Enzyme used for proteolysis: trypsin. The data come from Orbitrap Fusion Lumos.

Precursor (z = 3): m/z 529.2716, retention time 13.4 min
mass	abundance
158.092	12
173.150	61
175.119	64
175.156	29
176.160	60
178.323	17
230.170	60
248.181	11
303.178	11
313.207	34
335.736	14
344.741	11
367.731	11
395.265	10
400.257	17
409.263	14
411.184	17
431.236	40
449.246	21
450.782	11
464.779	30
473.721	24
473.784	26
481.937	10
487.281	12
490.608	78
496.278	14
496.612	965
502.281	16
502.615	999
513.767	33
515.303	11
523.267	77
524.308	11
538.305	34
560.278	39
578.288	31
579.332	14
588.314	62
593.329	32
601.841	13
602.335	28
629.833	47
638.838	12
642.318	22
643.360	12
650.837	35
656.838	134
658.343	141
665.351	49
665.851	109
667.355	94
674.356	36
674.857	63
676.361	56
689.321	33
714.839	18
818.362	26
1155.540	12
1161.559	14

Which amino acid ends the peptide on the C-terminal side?
Arginine (R).

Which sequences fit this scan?
(tmt)-T(ph)K(tmt)EEEQQR [0.99]

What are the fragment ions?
{"y1-NH3": 158.092, "y1": 175.119, "cleaved tag": 230.170, "y2": 303.178, "b2-H3PO4^2": 335.736, "b3-H3PO4^2": 400.257, "b1": 411.184, "y3": 431.236, "b3^2": 449.246, "b4-H3PO4^2": 464.779, "p-H3PO4^3": 496.612, "b4^2": 513.767, "p-H2O^3": 523.267, "y4": 560.278, "b5^2": 578.288, "y7^2": 588.314, "b6-H3PO4^2": 593.329, "b6^2": 642.318, "y5": 689.321, "y6": 818.362}

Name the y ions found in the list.
y1, y2, y3, y4, y5, y6 and y7.

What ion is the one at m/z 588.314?
That peak, m/z 588.314, is y7^2: the last 7 residues (KEEEQQR), charge 2+.